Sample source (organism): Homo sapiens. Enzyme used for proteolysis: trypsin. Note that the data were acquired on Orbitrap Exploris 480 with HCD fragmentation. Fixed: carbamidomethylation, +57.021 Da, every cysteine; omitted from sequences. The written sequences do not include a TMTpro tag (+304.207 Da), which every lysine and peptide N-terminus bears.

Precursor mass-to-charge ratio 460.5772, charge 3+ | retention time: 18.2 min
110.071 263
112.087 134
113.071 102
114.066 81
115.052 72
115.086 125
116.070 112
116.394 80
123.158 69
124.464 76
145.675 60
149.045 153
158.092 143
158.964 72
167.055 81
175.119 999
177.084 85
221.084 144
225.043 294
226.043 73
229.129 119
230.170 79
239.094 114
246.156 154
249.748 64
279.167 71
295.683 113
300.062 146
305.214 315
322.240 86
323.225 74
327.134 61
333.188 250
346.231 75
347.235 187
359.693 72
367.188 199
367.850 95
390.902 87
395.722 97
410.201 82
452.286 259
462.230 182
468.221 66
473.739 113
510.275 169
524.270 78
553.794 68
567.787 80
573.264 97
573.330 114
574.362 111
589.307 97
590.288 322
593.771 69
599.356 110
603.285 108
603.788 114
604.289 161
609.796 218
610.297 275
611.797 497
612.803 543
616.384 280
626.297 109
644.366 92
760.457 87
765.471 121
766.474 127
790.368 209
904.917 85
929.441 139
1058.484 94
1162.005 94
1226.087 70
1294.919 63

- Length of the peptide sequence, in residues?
  9 residues long.

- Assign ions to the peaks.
  175.119 y1, 246.156 y2, 333.188 y3, 462.230 y4, 590.288 y5, 790.368 y7, 473.739 y8^2, 295.683 b2^2, 395.722 b4^2, 524.270 b6^2, 567.787 b7^2, 158.092 y1-17, 229.129 y2-17, 573.264 y5-17, 929.441 y8-17, 573.330 b2-17, 644.366 b3-17, 112.087 R-17 immonium, 305.214 tag ion

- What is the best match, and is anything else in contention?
  ERAEQESAR (99%)